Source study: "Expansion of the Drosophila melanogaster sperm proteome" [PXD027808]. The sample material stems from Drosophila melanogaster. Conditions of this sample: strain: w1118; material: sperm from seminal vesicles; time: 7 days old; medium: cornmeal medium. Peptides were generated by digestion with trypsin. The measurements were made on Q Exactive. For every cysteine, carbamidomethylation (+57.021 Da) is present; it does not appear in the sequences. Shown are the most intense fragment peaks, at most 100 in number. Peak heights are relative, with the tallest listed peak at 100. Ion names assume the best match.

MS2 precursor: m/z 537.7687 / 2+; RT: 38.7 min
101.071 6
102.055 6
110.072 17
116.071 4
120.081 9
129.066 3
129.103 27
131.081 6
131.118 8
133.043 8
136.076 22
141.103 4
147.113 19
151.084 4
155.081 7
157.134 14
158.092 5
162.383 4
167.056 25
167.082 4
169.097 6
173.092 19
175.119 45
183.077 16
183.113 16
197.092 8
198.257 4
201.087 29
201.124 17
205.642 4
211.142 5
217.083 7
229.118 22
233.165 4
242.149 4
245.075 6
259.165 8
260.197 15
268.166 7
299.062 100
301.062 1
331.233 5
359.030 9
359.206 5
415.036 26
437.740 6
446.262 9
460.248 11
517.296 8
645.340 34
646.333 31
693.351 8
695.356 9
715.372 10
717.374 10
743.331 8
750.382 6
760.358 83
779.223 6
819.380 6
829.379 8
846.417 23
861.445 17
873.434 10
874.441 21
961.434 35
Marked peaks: y9 (961.434), y6 (646.333), y1-H2O (129.103), y8 (846.417), b2 (229.118), y1 (147.113), a2 (201.124), y2 (260.197), y7 (717.374), y4 (446.262), y5 (517.296), y8-NH3 (829.379), imm. E (102.055), y3 (331.233)
Ranking:
  LDEAEAN[Deamidated]ALK (prob. 99%)
Mods: deamidation on N7; Chemical formula: C45H75N11O19; Monoisotopic mass: 1073.5241 Da; Bonds covered: 9 of 9; Measured neutral mass: 1073.523 Da; Stretches of unproven order: none